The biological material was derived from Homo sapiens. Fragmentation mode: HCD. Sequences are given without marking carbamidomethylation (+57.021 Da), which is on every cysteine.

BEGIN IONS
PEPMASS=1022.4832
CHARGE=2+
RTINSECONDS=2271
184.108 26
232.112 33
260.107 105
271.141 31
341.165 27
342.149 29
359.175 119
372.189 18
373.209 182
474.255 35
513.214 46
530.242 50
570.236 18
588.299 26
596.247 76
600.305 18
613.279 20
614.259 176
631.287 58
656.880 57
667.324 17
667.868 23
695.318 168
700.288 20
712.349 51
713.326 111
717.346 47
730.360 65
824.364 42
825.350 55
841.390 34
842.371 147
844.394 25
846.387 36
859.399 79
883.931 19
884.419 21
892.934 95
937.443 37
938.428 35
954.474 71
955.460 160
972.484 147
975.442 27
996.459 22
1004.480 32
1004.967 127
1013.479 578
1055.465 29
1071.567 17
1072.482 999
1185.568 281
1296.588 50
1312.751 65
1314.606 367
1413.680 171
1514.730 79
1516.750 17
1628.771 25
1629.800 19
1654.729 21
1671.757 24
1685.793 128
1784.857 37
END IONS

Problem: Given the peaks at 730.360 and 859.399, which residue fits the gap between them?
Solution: Measured gap 129.039 versus residue mass 129.043: a match to glutamate (E).

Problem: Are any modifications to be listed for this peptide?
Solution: Negative.

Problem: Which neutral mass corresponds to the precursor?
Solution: 2042.952 Da, calculated as (m/z − 1.00728) × 2.

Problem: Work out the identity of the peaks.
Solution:
373.209 y3 +PEK
474.255 y4 +T
588.299 y5 +N
717.346 y6 +E
846.387 y7 +E
1072.482 y9 +PE
1185.568 y10 +L
1314.606 y11 +E
1413.680 y12 +V
1514.730 y13 +T
1628.771 y14 +N
1685.793 y15 +G
1784.857 y16 +V
892.934 y16(2+)
260.107 b2 +QM
359.175 b3 +V
530.242 b5 +GN
631.287 b6 +T
730.360 b7 +V
859.399 b8 +E
972.484 b9 +L
1671.757 b15
1055.465 y9-17
1296.588 y11-18
883.931 y16-18(2+)
884.419 y16-17(2+)
341.165 b3-18
342.149 b3-17
513.214 b5-17
613.279 b6-18
614.259 b6-17
712.349 b7-18
713.326 b7-17
841.390 b8-18
842.371 b8-17
954.474 b9-18
955.460 b9-17
1654.729 b15-17
232.112 a2
1013.479 p-18(2+)
271.141 internal-VGN
372.189 internal-VGNT

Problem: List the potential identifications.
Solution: QMVGNTVELPEEENTPEK
Assignment confidence: firm, 99%

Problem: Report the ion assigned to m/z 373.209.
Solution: The peak at m/z 373.209 is assigned to y3, which represents the last 3 residues (PEK), charge 1+.

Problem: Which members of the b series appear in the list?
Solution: b2, b3, b5, b6, b7, b8, b9 and b15.